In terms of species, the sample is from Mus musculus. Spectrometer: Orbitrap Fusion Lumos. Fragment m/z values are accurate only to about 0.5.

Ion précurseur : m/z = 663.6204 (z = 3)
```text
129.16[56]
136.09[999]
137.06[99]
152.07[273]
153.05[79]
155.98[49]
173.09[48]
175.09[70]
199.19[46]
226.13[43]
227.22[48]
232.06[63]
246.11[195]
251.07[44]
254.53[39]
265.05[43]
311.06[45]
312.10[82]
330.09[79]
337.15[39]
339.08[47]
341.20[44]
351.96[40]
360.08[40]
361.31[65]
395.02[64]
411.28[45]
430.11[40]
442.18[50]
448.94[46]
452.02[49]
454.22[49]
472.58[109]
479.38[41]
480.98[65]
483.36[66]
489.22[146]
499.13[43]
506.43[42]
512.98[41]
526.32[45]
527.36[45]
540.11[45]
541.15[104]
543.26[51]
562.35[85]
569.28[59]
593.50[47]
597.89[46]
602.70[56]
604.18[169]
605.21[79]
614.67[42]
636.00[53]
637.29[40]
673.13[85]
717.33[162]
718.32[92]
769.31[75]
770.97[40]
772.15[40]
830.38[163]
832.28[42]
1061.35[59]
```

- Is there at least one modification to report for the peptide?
  Yes, the peptide carries phosphorylation on S5.

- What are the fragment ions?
  136.09 -> imm Y, 246.11 -> y2, 604.18 -> y5, 830.38 -> y7, 717.33 -> y6, 489.22 -> y4, 541.15 -> b6-98, 718.32 -> y6 isotope, 605.21 -> y5 isotope, 769.31 -> b8-98, 175.09 -> y1, 1061.35 -> b10-98, 442.18 -> b5-98, 173.09 -> a2, 540.11 -> b5

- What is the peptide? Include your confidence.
  AEDGS[Phospho]VIDYELIDQDAR
Est. probability: 98%
Next best: -

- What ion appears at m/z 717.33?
  For m/z 717.33, the assignment is y6: the last 6 residues (IDQDAR), charge 1+.

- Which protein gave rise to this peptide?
  Annexin A2 (Anxa2, P07356), residues 180 to 196.